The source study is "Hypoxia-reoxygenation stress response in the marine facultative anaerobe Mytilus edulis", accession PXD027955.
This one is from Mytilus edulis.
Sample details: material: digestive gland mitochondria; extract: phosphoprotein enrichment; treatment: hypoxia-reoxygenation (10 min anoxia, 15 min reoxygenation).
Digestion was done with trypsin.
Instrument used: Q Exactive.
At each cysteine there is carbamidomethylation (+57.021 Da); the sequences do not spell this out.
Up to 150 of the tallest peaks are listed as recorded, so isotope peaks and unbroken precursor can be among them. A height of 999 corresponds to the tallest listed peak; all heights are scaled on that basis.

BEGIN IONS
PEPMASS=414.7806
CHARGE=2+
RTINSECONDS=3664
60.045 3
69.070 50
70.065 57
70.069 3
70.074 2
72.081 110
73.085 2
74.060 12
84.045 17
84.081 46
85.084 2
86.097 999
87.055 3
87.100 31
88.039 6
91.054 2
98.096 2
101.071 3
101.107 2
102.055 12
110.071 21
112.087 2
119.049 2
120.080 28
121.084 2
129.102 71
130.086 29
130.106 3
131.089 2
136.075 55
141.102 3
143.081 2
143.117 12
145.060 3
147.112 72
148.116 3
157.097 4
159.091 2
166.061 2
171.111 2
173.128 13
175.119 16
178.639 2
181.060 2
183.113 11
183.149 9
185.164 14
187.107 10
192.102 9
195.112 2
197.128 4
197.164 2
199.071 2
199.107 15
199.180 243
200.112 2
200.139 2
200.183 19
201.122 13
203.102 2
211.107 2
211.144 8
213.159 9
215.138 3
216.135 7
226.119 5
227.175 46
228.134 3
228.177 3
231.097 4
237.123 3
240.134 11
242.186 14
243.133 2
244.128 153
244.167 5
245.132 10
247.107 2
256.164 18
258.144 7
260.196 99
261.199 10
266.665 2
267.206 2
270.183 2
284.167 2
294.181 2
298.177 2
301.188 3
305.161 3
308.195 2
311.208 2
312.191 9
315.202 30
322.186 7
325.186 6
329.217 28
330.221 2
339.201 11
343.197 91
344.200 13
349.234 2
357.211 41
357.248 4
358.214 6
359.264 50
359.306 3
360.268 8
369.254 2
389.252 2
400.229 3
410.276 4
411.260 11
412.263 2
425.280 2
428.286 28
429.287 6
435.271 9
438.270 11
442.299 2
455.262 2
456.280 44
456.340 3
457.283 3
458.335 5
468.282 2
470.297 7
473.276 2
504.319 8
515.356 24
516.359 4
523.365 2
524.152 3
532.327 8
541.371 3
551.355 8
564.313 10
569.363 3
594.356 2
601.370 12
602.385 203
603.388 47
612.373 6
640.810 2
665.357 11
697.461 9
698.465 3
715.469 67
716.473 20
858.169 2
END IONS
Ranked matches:
  ILSGVVLK	0.99
Chemical formula: C39H73N9O10; Calculated monoisotopic mass: 827.5480 Da; Precursor mass error: -1.7 ppm; Intensity explained: 78%; Protein: Small ribosomal subunit protein uS17 (MEDL_13170, A0A8S3QVD1); Taxon: Mytilus edulis; Precursor neutral mass: 827.547 Da; Residues the ladder does not order: none
Ions assigned:
m/z 147.112: y1
m/z 260.196: y2
m/z 359.264: y3
m/z 458.335: y4
m/z 515.356: y5
m/z 602.385: y6
m/z 715.469: y7
m/z 227.175: b2
m/z 470.297: b5
m/z 569.363: b6
m/z 129.102: y1-H2O
m/z 130.086: y1-NH3
m/z 242.186: y2-H2O
m/z 697.461: y7-H2O
m/z 349.234: y7-H2O^2
m/z 551.355: b6-H2O
m/z 199.180: a2
m/z 442.299: a5
m/z 541.371: a6
m/z 145.060: SG internal
m/z 157.097: GV internal
m/z 173.128: LS-CO internal
m/z 183.113: LS-H2O internal
m/z 185.164: VL-CO internal
m/z 201.122: LS internal
m/z 213.159: VL internal
m/z 226.119: SGV-H2O internal
m/z 240.134: LSG-H2O internal
m/z 244.128: SGV internal
m/z 256.164: GVV internal
m/z 258.144: LSG internal
m/z 343.197: SGVV internal
m/z 357.211: LSGV internal
m/z 60.045: imm. S
m/z 72.081: imm. V
m/z 84.081: imm. K-NH3
m/z 86.097: imm. L/I
m/z 101.107: imm. K
m/z 73.085: imm. V M+1
m/z 85.084: imm. K-NH3 M+1
m/z 87.100: imm. L/I M+1
m/z 130.106: y1-H2O M+1
m/z 131.089: y1-NH3 M+1
m/z 148.116: y1 M+1
m/z 200.183: a2 M+1
m/z 228.177: b2 M+1
m/z 245.132: SGV internal M+1
m/z 261.199: y2 M+1
m/z 344.200: SGVV internal M+1
m/z 358.214: LSGV internal M+1
m/z 360.268: y3 M+1
m/z 516.359: y5 M+1
m/z 603.388: y6 M+1
m/z 698.465: y7-H2O M+1
m/z 716.473: y7 M+1